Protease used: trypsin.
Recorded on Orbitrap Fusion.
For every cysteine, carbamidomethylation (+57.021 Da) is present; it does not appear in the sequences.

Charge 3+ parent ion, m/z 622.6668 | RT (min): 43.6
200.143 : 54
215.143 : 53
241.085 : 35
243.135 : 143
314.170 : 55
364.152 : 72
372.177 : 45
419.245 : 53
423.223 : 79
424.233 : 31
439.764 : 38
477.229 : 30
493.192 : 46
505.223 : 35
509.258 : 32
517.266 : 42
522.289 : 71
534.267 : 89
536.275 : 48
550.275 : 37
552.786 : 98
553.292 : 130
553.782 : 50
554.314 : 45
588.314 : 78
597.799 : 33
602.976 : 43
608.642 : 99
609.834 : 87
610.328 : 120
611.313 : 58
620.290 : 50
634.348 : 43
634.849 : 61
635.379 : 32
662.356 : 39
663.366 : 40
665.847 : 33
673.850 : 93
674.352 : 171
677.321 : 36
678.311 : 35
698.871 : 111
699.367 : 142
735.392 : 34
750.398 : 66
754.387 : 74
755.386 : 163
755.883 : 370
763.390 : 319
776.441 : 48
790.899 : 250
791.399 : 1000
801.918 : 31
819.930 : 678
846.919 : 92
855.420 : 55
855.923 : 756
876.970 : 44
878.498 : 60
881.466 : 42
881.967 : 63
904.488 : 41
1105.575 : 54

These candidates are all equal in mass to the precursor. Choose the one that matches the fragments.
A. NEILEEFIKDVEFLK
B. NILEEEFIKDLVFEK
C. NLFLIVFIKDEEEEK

B - NILEEEFIKDLVFEK. Looking at matched b and y ions, we get 6 for A, 9 for B and 1 for C.

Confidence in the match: 99%
What each peak is:
- internal LEE, 372.177
- y3, 423.223
- y4, 522.289
- y10 2+, 634.348
- y10 2+ M+1, 634.849
- y5, 635.379
- y11 2+, 698.871
- y11 2+ M+1, 699.367
- y6, 750.398
- y12-H2O 2+, 754.387
- y12 2+, 763.390
- y13 2+, 819.930
- y7, 878.498